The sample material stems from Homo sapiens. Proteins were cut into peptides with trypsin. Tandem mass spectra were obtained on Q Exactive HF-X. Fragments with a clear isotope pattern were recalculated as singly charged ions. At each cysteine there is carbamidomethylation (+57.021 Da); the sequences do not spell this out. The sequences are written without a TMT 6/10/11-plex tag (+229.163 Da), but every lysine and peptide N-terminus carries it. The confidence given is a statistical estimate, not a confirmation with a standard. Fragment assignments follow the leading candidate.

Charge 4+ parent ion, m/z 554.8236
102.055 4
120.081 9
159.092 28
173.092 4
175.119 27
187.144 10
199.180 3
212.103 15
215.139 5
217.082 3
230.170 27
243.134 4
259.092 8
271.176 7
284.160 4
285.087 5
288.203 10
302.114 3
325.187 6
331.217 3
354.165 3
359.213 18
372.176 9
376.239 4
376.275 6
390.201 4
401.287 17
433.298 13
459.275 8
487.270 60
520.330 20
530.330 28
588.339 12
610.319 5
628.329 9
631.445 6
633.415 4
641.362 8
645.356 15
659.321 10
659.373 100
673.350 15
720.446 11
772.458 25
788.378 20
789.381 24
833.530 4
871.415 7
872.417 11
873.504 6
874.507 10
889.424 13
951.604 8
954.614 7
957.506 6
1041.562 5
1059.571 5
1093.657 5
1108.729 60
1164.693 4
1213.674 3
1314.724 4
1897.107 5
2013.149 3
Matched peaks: y1+ 376.275, y2+ 433.298, y3+ 520.330, y4+ 633.415, y5+ 720.446, y6+ 833.530, b1+ 390.201, b3+ 588.339, b4+ 659.373, b5+ 772.458, b8+ 1059.571, b4-H2O+ 641.362, b8-H2O+ 1041.562, int PNI 325.187, whole tag 230.170
Assignment: CVVALATDPNILSLSGK, probability 99%
Modified residues: only the fixed ones; Chemical formula: C92[13C]8H172N22[15N]2O29S; Calculated monoisotopic mass: 2215.2652 Da; Precursor error: +0.0 ppm; Bonds covered: 11 of 16; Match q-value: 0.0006; Source protein: Dehydrogenase/reductase SDR family member 1 (DHRS1, Q96LJ7); Location: 235-251; Species: Homo sapiens; Stretches of unproven order: A6-D8, P9-I11